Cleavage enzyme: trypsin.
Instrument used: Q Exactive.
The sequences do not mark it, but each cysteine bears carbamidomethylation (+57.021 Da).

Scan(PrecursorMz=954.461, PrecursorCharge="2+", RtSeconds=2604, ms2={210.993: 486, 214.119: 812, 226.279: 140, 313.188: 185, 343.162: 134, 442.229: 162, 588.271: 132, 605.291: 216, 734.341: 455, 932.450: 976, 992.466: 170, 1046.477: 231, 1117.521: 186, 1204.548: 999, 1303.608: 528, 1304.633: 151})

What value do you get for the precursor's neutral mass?
Taking the proton mass 1.00728 off the m/z and then multiplying by 2 gives 1906.907 Da.

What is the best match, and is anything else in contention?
{"VNVEYVSANPTGPMHVGH": "99%"}

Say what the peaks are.
1204.548 is y12, 932.450 is y9, 214.119 is b2, 1303.608 is y13, 734.341 is y7, 1046.477 is y10, 605.291 is b5, 1117.521 is y11, 313.188 is b3, 442.229 is b4, 343.162 is NVE internal, 588.271 is b5-NH3